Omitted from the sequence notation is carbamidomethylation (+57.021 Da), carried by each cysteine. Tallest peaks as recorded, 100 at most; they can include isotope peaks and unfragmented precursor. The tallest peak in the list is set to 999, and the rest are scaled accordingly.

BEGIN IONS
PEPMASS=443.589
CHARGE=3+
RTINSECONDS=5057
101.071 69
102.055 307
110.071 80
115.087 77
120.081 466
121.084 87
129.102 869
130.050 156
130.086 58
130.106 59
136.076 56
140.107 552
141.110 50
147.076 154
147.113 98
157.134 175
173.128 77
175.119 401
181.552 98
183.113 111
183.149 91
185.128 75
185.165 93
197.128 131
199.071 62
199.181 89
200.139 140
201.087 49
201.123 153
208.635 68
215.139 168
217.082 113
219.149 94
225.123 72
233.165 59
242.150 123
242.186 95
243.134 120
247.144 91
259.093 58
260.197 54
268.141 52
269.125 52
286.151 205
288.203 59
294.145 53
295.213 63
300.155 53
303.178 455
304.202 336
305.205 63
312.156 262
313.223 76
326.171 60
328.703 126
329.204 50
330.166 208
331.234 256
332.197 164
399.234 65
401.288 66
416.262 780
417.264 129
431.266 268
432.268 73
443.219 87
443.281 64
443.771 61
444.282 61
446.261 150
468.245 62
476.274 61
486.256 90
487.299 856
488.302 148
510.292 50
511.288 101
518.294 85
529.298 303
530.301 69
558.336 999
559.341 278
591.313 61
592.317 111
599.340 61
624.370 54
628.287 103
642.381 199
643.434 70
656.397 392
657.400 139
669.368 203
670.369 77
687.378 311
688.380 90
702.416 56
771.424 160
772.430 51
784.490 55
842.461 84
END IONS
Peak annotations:
ion	m/z
y5	558.336
y4	487.299
y3	416.262
y2	303.178
y1	175.119
y6	687.378
immonium E	102.055
b5	529.298
y5 13C	559.341
LSE-H2O internal	312.156
LSE internal	330.166
y2-NH3	286.151
y6-H2O	669.368
b6	642.381
b7	771.424
y4 13C	488.302
b2	200.139
y3 13C	417.264
b2-NH3	183.113
b5-H2O	511.288
y6 13C	688.380
b8	842.461
y6-H2O 13C	670.369
b3	313.223
b5 13C	530.301
immonium Q	101.071
y3²⁺	208.635
y3-NH3	399.234
b3-H2O	295.213
b6-H2O	624.370
b7 13C	772.430
Candidates: {"AKLSELEAALQR": "99%"}
Molecular formula: C57H101N17O19
Share of listed intensity explained: 46%
Cleavages seen: 9 of 11
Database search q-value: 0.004
From protein: Keratin, type II cytoskeletal 8 (KRT8, P05787)
Protein's organism: Homo sapiens
Cleavage: one end was not made by the enzyme

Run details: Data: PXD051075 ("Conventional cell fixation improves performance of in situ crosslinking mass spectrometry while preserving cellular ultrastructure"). Species in the dataset: Escherichia coli and Homo sapiens. Sample details: strain: A549; material: cells; treatment: 4% formaldehyde fixation; dose: 1 mM labeling reagent; time: 30 min labeling; medium: Ham's F-12K with 10% FBS. Enzymatic digestion was performed using trypsin. The instrument was Orbitrap Eclipse, and the fragmentation method was HCD.